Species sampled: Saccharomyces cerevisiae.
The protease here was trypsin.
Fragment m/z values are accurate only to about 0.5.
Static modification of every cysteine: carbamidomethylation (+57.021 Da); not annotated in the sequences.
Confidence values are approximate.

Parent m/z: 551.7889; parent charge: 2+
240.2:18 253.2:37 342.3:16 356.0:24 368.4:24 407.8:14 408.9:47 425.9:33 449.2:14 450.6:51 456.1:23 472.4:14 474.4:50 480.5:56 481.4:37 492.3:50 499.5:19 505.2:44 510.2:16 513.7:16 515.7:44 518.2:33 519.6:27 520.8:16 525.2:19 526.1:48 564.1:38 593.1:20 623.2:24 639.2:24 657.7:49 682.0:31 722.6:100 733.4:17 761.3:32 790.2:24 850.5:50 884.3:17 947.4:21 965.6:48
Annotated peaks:
253.2: b2
425.9: y7^2
480.5: y4
492.3: b4-H2O
510.2: b4
623.2: b5
722.6: y6
850.5: y7
965.6: y8
Sequence: HDKELHPAR (95%)
Calculated monoisotopic mass: 1101.5679 Da
Bonds covered: 5 of 8
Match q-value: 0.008
Protein: ATP-dependent RNA helicase DBP9 (DBP9, Q06218)
Protein positions: 528-536
Measured neutral mass: 1101.563 Da
Order taken from the database: H6-R9